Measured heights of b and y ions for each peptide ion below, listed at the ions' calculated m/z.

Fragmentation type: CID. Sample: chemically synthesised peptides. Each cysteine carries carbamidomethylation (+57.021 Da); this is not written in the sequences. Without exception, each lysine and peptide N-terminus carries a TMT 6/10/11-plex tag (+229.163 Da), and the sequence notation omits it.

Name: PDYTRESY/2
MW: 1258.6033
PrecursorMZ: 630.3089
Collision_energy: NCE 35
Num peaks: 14
182.081 20 y1
269.113 60 y2
431.735 230 b5 2+
442.250 929 b2
467.201 40 y7 2+
496.256 130 b6 2+
539.772 480 b7 2+
554.257 50 y4
605.313 110 b3
655.305 90 y5
706.361 110 b4
818.368 999 y6
862.462 20 b5
933.395 50 y7

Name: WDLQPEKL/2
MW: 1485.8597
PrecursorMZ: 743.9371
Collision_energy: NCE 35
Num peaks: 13
416.250 120 b1
489.360 200 y2
531.276 719 b2
618.402 30 y3
644.361 240 b3
678.390 360 b7 2+
715.455 999 y4
772.419 599 b4
843.514 130 y5
869.472 20 b5
956.598 529 y6
998.514 140 b6
1071.625 210 y7

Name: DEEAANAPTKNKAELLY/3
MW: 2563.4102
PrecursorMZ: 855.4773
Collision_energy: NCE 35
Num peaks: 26
345.197 444 b1
474.240 333 b2
603.282 666 b3
674.319 610 b4
743.401 500 b10 2+
745.357 500 b5
769.471 111 y9 2+
800.423 222 b11 2+
817.998 999 y10 2+
859.399 444 b6
910.538 333 y12 2+
930.437 888 b7
946.056 333 y13 2+
965.587 222 y6
979.052 166 b12 2+
981.575 610 y14 2+
1014.570 166 b13 2+
1027.489 55 b8
1046.096 500 y15 2+
1079.091 166 b14 2+
1079.630 444 y7
1110.617 333 y16 2+
1128.537 55 b9
1135.633 111 b15 2+
1192.175 55 b16 2+
1634.988 111 y10

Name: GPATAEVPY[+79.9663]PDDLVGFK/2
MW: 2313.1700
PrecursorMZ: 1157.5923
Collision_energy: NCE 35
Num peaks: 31
376.276 80 y1
455.282 40 b3
523.344 40 y2
556.329 100 b4
580.366 190 y3
627.366 90 b5
679.434 60 y4
730.357 10 y10 2+
756.409 609 b6
792.518 320 y5
855.477 999 b7
879.931 20 y13 2+
907.545 290 y6
930.455 20 y14 2+
952.530 10 b8
1014.500 20 y16 2+
1022.572 30 y7
1119.625 170 y8
1195.560 60 b9
1362.654 130 y9
1407.640 130 b11
1459.707 699 y10
1522.666 140 b12
1558.776 150 y11
1635.750 20 b13
1687.818 10 y12
1734.819 70 b14
1758.855 30 y13
1791.840 20 b15
1859.903 20 y14
1938.909 40 b16

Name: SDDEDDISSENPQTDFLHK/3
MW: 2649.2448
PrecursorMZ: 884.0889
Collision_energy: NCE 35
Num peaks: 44
257.171 40 y2 2+
313.713 40 y3 2+
317.202 10 b1
376.276 500 y1
387.247 100 y4 2+
432.229 100 b2
444.761 40 y5 2+
495.285 160 y6 2+
513.335 719 y2
547.256 260 b3
559.314 40 y7 2+
607.840 999 y8 2+
626.419 360 y3
664.862 350 y9 2+
676.299 110 b4
729.383 50 y10 2+
772.899 90 y11 2+
773.487 500 y4
791.326 370 b5
816.415 120 y12 2+
872.957 220 y13 2+
888.514 170 y5
906.353 809 b6
930.470 260 y14 2+
987.984 60 y15 2+
989.562 519 y6
1019.437 619 b7
1052.505 190 y16 2+
1106.469 260 b8
1110.019 130 y17 2+
1117.620 80 y7
1137.995 360 b18 2+
1167.532 30 y18 2+
1193.501 90 b9
1214.673 539 y8
1322.543 310 b10
1328.716 110 y9
1436.586 679 b11
1457.759 20 y10
1544.791 20 y11
1631.823 20 y12
1661.698 30 b13
1744.907 10 y13
1877.772 70 b15

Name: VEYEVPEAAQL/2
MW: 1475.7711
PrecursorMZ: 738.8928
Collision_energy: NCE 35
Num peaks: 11
260.160 40 y2
331.198 20 y3
402.235 10 y4
621.345 10 b3
628.330 559 y6
727.398 20 y7
750.387 40 b4
849.456 999 b5
1075.551 80 b7
1146.588 90 b8
1217.625 200 b9

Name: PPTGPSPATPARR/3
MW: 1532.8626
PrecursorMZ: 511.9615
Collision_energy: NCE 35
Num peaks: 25
175.119 261 y1
250.159 338 y4 2+
300.682 154 y5 2+
327.223 15 b1
331.220 15 y2
384.727 922 y7 2+
402.257 46 y3
428.243 15 y8 2+
476.770 108 y9 2+
499.310 999 y4
505.281 31 y10 2+
525.323 215 b3
555.804 61 y11 2+
582.345 738 b4
600.358 215 y5
604.331 430 y12 2+
671.395 169 y6
679.398 31 b5
680.383 630 b12 2+
766.430 938 b6
768.448 200 y7
855.480 31 y8
934.520 138 b8
1035.567 108 b9
1203.657 15 b11

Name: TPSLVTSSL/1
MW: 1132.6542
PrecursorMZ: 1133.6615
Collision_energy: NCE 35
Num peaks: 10
331.218 110 b1
506.282 10 y5
515.303 190 b3
619.366 20 y6
628.387 639 b4
727.455 999 b5
803.451 410 y8
828.503 549 b6
915.535 460 b7
1002.567 509 b8

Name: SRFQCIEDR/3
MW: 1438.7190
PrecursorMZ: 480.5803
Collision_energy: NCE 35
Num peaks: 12
175.119 170 y1
290.146 50 y2
374.719 10 b4 2+
419.188 40 y3
454.734 40 b5 2+
473.303 10 b2
511.276 40 b6 2+
532.273 40 y4
562.269 30 y8 2+
575.797 220 b7 2+
633.311 999 b8 2+
692.303 20 y5

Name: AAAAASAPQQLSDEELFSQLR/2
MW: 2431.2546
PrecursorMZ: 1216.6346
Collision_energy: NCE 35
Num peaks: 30
372.244 100 b2
443.282 180 b3
503.294 60 y4
514.319 270 b4
585.356 280 b5
650.362 50 y5
672.388 290 b6
743.425 340 b7
763.446 90 y6
845.426 10 y14 2+
892.489 60 y7
968.536 40 b9
1021.531 340 y8
1096.595 80 b10
1136.558 60 y9
1223.590 80 y10
1296.711 50 b12
1336.674 70 y11
1411.738 190 b13
1464.733 50 y12
1540.781 40 b14
1592.792 20 y13
1669.823 80 b15
1689.844 999 y14
1760.881 170 y15
1782.907 50 b16
1847.913 200 y16
1918.950 130 y17
1929.976 50 b17
1989.988 60 y18